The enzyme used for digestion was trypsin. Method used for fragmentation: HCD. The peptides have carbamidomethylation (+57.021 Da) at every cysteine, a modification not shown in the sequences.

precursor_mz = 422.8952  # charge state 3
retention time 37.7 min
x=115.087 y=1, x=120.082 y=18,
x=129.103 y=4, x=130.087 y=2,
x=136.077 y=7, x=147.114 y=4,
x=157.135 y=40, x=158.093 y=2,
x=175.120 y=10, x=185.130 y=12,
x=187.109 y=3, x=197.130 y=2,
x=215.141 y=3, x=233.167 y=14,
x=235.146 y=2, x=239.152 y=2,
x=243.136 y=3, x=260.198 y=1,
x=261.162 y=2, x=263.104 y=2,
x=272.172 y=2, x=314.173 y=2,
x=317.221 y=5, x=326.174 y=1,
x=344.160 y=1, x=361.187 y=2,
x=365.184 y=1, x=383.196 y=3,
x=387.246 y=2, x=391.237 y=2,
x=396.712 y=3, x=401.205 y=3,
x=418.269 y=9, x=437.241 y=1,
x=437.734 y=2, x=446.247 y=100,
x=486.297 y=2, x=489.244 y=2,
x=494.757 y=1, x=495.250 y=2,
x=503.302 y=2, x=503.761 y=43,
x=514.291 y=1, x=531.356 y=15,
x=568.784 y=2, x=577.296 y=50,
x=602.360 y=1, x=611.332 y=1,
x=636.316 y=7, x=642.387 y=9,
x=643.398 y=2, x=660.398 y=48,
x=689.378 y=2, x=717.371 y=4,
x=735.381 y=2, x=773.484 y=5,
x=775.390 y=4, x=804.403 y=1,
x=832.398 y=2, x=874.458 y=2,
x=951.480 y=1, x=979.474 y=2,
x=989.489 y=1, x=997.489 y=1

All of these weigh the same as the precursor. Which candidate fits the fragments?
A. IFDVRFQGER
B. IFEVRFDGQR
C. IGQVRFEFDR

A fits best. Totals of matched b and y ions: 9 for A, 4 for B and 2 for C.

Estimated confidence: 0.99
Assignments: y1 (175.120), y3 (361.187), y4 (489.244), y5 (636.316), y6 2+ (396.712), y7 2+ (446.247), y8 2+ (503.761), y9 2+ (577.296), b2 (261.162), y1-NH3 (158.093), y3-NH3 (344.160), y6-NH3 (775.390), y7-NH3 (874.458), y7-H2O 2+ (437.241), y7-NH3 2+ (437.734), y8-NH3 (989.489), y8-H2O 2+ (494.757), y8-NH3 2+ (495.250), y9-NH3 2+ (568.784), a2 (233.167), internal FD (263.104), immonium F (120.082)